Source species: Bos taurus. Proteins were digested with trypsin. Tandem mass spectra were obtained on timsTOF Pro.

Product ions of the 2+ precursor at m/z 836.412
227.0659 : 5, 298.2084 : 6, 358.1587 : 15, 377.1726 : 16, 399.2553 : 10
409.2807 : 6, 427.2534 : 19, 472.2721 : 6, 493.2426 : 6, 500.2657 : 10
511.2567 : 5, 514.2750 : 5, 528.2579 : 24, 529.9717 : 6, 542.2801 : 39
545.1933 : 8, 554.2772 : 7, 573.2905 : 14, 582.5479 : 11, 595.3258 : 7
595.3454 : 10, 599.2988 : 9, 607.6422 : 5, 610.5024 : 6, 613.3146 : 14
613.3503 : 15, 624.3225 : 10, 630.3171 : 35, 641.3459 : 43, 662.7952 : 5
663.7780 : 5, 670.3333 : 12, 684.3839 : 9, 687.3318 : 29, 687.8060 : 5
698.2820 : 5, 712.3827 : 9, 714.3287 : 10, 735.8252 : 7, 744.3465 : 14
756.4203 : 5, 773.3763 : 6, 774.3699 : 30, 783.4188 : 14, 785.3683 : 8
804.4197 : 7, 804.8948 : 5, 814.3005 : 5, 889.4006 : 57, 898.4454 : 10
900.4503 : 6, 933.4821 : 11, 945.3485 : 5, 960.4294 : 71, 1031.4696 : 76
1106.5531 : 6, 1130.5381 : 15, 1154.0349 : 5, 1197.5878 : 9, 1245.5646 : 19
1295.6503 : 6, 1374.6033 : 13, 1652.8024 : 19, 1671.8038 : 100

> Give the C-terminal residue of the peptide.
Arginine (R)

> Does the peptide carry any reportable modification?
No, none.

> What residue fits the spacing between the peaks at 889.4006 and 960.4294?
The step is 71.0288; alanine (A) has residue mass 71.0371 and matches it.

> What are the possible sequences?
1. LALEDVAADSGGPVSDR (0.99)

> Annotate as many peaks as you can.
298.2084 [b3]; 358.1587 [int LED]; 377.1726 [y3]; 399.2553 [a4]; 427.2534 [b4]; 542.2801 [b5]; 573.2905 [y5]; 613.3503 [a6]; 630.3171 [y6]; 641.3459 [b6]; 684.3839 [a7]; 687.3318 [y7]; 687.8060 [y14 2+]; 712.3827 [b7]; 735.8252 [y15-NH3 2+]; 744.3465 [y15 2+]; 774.3699 [y8]; 783.4188 [b8]; 889.4006 [y9]; 898.4454 [b9]; 960.4294 [y10]; 1031.4696 [y11]; 1130.5381 [y12]; 1245.5646 [y13]; 1295.6503 [b14]; 1374.6033 [y14]; 1671.8038 [prec]

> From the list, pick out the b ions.
b3, b4, b5, b6, b7, b8, b9 and b14.

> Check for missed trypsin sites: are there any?
None were missed.